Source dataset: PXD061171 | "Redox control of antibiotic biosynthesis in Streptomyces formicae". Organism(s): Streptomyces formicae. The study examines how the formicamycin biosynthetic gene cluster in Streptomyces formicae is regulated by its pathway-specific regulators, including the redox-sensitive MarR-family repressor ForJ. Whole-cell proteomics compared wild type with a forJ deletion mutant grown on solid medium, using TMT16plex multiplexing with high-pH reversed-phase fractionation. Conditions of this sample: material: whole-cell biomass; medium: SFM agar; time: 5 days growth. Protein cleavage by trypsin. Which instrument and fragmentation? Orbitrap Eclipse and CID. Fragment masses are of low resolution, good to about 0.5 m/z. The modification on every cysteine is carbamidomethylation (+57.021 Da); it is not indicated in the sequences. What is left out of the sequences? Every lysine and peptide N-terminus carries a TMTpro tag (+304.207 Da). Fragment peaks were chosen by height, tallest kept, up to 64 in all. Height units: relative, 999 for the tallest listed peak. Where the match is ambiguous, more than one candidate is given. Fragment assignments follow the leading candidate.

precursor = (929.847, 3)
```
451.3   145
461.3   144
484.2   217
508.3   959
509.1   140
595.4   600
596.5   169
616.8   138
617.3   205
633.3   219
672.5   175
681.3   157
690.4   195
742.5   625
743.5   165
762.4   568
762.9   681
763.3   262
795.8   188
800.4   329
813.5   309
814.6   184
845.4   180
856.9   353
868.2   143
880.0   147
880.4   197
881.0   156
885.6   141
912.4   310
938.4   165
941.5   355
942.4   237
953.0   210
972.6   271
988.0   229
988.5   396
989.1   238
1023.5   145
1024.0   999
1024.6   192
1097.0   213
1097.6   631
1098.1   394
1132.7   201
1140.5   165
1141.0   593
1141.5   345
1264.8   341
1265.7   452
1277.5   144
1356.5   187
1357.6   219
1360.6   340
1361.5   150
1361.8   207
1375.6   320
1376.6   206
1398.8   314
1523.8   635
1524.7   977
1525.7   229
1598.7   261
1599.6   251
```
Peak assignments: {"1024.0": "b16^2", "508.3": "y2", "762.9": "b10^2", "1523.8": "b10", "742.5": "y4", "595.4": "y3", "1141.0": "b18^2", "941.5": "y7", "1264.8": "y10", "1360.6": "b9", "813.5": "y5", "942.4": "y7 13C", "988.0": "b15^2", "633.3": "y10^2", "1097.0": "b17^2", "953.0": "b14^2", "690.4": "b4", "814.6": "y5 13C", "672.5": "b4-H2O", "596.5": "y3 13C", "743.5": "y4 13C", "1361.5": "b9 13C", "451.3": "y1"}
Possible peptides:
* NTAVWENLQYPILGAAFSGK (prob. 0.90)
Matched intensity: 45% | Backbone bonds with an ion: 10 of 19 | Organism: Streptomyces formicae | Stretches of unproven order: N1-V4, W5-Q9, P11-L13